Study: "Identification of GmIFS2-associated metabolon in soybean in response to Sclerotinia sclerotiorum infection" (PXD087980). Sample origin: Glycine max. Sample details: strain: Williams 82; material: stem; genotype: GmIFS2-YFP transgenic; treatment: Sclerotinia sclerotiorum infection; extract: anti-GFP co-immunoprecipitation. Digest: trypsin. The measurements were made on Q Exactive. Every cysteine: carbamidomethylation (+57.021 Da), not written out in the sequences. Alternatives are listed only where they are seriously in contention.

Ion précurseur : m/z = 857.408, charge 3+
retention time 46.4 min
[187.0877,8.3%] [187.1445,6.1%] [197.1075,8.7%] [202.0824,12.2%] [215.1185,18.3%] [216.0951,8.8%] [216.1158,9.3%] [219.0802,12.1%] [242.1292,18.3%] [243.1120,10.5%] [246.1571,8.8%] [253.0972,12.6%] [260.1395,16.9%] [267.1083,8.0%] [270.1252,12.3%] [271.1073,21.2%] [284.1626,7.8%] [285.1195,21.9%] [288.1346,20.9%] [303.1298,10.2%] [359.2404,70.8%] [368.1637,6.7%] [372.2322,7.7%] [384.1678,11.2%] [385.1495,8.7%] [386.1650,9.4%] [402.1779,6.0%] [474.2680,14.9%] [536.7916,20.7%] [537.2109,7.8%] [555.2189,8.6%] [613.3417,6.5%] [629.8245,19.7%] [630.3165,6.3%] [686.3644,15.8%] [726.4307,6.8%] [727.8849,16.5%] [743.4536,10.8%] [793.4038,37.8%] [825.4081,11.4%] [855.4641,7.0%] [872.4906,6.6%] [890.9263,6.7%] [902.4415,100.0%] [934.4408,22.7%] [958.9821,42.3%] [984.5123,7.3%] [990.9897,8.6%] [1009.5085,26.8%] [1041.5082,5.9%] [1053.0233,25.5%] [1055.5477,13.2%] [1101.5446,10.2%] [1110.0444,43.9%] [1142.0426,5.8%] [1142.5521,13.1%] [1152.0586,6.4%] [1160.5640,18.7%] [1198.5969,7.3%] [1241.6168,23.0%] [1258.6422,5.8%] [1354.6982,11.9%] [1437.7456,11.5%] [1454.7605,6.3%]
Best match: WTNSTISMM(ox)MLGEAEEIRDIAR - 60%; or WTNSTISMMM(ox)LGEAEEIRDIAR - 30%; or WTNSTISM(ox)MMLGEAEEIRDIAR - 10%
Fragment annotation (first sequence):
* 246.1571 = y2
* 260.1395 = a2
* 270.1252 = b2-H2O
* 285.1195 = internal TNS-H2O
* 288.1346 = b2
* 303.1298 = internal TNS
* 359.2404 = y3
* 372.2322 = y6^2
* 384.1678 = b3-H2O
* 385.1495 = b3-NH3
* 402.1779 = b3
* 474.2680 = y4
* 536.7916 = y9^2
* 613.3417 = y5-NH3
* 629.8245 = y11^2
* 686.3644 = y12^2
* 726.4307 = y6-NH3
* 743.4536 = y6
* 793.4038 = y14-CH4SO^2
* 825.4081 = y14^2
* 855.4641 = y7-NH3
* 872.4906 = y7
* 890.9263 = y15^2
* 902.4415 = y16-CH4SO^2
* 934.4408 = y16^2
* 958.9821 = y17-CH4SO^2
* 984.5123 = y8-NH3
* 990.9897 = y17^2
* 1009.5085 = y18-CH4SO^2
* 1041.5082 = y18^2
* 1055.5477 = y9-NH3
* 1110.0444 = y20-CH4SO^2
* 1142.0426 = y20^2
* 1142.5521 = y20^2 M+1
* 1241.6168 = y11-NH3
* 1258.6422 = y11
* 1354.6982 = y12-NH3